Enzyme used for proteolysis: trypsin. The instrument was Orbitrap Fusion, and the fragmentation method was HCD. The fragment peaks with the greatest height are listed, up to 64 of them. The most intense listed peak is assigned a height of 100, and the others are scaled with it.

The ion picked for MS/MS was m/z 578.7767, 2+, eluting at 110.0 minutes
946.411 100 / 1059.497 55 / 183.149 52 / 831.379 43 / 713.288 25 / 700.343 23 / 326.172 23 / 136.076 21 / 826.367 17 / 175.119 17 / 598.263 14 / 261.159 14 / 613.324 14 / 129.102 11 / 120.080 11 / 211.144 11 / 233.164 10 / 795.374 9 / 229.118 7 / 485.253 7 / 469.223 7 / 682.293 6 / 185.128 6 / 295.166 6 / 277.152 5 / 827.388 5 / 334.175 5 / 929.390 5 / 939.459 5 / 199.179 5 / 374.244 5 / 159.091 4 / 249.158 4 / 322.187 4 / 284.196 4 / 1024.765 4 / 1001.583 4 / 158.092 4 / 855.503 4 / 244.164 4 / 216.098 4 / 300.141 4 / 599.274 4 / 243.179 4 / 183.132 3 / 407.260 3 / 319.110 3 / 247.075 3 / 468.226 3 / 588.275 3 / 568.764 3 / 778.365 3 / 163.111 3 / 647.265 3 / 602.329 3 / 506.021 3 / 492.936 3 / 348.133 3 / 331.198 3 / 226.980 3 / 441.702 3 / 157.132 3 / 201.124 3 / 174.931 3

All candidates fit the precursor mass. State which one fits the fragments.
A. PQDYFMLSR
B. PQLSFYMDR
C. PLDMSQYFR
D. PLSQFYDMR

Candidate C. Match counts for b and y ions: 2 for A, 2 for B, 9 for C and 4 for D.

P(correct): 99%
Fragment annotation:
175.119 y_1
322.187 y_2
485.253 y_3
700.343 y_5
831.379 y_6
946.411 y_7
1059.497 y_8
211.144 b_2
326.172 b_3
158.092 y_1-NH3
468.226 y_3-NH3
929.390 y_7-NH3
183.149 a_2
201.124 int(LD-CO)
216.098 int(SQ)
229.118 int(LD)
247.075 int(DM)
120.080 F immonium
136.076 Y immonium